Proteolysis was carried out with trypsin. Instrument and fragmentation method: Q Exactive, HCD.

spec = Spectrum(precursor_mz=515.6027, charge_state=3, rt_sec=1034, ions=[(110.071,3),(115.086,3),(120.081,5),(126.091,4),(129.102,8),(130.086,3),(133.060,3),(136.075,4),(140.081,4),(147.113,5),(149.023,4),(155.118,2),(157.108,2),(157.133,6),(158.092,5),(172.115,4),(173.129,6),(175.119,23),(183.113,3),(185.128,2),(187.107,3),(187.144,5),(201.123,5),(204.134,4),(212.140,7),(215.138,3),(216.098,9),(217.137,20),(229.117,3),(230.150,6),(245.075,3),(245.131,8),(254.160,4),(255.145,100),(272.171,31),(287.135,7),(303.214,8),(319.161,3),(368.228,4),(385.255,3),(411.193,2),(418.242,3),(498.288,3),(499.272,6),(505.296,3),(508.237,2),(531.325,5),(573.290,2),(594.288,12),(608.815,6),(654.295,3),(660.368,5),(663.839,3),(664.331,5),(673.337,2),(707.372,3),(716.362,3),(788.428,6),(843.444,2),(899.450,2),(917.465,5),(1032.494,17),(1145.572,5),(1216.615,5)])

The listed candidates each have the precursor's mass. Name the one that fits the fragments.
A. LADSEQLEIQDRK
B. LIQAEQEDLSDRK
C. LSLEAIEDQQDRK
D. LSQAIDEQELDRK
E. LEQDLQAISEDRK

LSQAIDEQELDRK, labeled D.

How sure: confident, 99%
Labelled peaks: 129.102 y1-H2O, 130.086 y1-NH3, 147.113 y1, 173.129 a2, 183.113 b2-H2O, 201.123 b2, 287.135 SQA internal, 303.214 y2, 418.242 y3, 508.237 y8-NH3^2, 531.325 y4, 573.290 y9^2, 608.815 y10^2, 660.368 y5, 663.839 y11-H2O^2, 664.331 y11-NH3^2, 716.362 y12^2, 788.428 y6, 899.450 y7-H2O, 917.465 y7, 1032.494 y8, 1145.572 y9, 1216.615 y10